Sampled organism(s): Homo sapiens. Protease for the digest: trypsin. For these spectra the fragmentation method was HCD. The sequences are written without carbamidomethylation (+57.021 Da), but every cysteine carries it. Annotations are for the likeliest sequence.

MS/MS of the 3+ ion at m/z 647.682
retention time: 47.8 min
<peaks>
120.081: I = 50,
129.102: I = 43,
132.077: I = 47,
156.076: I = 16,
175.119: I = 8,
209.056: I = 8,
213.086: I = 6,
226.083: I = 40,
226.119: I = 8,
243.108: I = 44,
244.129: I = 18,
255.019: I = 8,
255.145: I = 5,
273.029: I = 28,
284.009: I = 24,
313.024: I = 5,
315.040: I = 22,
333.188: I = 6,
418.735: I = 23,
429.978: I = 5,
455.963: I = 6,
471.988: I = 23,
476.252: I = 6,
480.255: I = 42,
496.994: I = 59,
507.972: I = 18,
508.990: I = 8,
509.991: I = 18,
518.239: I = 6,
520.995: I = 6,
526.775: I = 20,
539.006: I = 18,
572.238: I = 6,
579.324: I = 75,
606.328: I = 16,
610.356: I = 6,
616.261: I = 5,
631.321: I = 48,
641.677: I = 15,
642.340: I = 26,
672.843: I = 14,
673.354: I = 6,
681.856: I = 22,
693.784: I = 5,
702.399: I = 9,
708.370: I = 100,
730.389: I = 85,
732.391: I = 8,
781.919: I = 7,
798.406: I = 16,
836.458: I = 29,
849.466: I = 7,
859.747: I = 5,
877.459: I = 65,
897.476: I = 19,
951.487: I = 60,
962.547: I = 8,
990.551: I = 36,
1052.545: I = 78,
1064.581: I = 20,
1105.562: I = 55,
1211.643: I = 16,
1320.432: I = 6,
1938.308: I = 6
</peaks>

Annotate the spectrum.
y1+ (175.119), y3+ (333.188), y4+ (480.255), y5+ (579.324), y6+ (708.370), y7+ (836.458), y7++ (418.735), y8+ (951.487), y8++ (476.252), y9+ (1064.581), y10+ (1211.643), y10++ (606.328), b4+ (518.239), b5+ (631.321), b6+ (730.389), b7+ (877.459), b8+ (990.551), b9+ (1105.562), b11++ (681.856), b11-H2O++ (672.843), b11-NH3++ (673.354), a6+ (702.399), a7+ (849.466), a8+ (962.547), parent-H2O+++ (641.677), internal DK (244.129), Imm-F (120.081)

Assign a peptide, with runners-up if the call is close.
- RMETIVFLDKEVFASR [99%]